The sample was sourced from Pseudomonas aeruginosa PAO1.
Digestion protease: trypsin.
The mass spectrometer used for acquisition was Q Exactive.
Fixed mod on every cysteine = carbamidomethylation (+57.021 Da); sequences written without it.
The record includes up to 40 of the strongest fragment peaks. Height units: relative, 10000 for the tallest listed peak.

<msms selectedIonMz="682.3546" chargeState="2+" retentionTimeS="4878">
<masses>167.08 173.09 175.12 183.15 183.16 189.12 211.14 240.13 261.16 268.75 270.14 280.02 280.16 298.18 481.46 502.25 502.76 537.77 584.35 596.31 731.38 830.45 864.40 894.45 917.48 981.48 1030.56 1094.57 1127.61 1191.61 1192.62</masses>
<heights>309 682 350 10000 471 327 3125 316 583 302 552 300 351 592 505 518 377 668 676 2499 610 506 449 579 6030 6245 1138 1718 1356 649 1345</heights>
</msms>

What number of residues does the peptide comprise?
Peptide length = 13 residues.

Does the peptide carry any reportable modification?
Yes, the peptide has oxidation on M7.

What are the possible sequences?
TAPISYM(+15.99)RPAAAV [confident]

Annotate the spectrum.
- y2, 189.12
- y6, 584.35
- y7, 731.38
- y8, 894.45
- y9, 981.48
- y10, 1094.57
- y11, 1191.61
- y11++, 596.31
- b2, 173.09
- b3, 270.14
- y8-CH4SO, 830.45
- y9-CH4SO, 917.48
- y11-CH4SO, 1127.61
- internal PAA, 240.13
- internal PIS-H2O, 280.16
- internal PIS, 298.18

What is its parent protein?
UDP-3-O-acyl-N-acetylglucosamine deacetylase (lpxC, P47205), residues 291 to 303.

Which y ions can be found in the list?
y2, y6, y7, y8, y9, y10 and y11.

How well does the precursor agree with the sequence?
The m/z should be 682.3556 in theory, so the error is -1.4 ppm.